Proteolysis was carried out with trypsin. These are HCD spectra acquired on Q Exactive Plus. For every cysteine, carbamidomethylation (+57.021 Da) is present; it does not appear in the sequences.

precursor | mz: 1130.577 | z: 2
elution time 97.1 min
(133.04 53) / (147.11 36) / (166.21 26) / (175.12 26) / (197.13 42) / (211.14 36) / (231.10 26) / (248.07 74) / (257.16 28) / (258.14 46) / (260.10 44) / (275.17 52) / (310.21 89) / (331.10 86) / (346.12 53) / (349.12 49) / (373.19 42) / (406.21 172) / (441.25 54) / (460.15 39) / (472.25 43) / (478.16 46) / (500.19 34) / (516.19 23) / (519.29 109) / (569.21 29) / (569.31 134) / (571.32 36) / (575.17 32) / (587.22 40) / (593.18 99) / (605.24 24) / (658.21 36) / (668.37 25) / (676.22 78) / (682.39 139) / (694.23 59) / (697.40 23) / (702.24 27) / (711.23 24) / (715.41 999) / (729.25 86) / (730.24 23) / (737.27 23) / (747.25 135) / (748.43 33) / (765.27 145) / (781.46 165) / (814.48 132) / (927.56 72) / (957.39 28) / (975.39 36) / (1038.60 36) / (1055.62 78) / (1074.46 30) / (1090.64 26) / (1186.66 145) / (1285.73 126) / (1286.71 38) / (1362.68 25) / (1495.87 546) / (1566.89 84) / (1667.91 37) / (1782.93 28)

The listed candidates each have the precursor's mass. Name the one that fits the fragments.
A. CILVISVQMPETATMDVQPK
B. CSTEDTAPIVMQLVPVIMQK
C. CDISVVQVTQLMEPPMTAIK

B, peptide CSTEDTAPIVMQLVPVIMQK.

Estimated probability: 99%
Matched peaks: a1 (133.04), y1 (147.11), int(VP) (197.13), int(PI) (211.14), int(TE) (231.10), b2 (248.07), y2-H2O (257.16), y2-NH3 (258.14), int(MQ) (260.10), y2 (275.17), int(PIV) (310.21), b3-H2O (331.10), int(TED) (346.12), b3 (349.12), int(MQL) (373.19), y3 (406.21), int(PIVM) (441.25), b4-H2O (460.15), int(IVMQ) (472.25), b4 (478.16), y4 (519.29), int(PIVMQ) (569.31), b5-H2O (575.17), b5 (593.18), b6-H2O (676.22), int(PIVMQL) (682.39), b6 (694.23), y6 (715.41), a7 (737.27), b7-H2O (747.25), y13 2+ (748.43), b7 (765.27), y7 (814.48), y8 (927.56), b9-H2O (957.39), b9 (975.39), y9-NH3 (1038.60), y9 (1055.62), b10 (1074.46), y10 (1186.66), y11 (1285.73), y13 (1495.87), y14 (1566.89)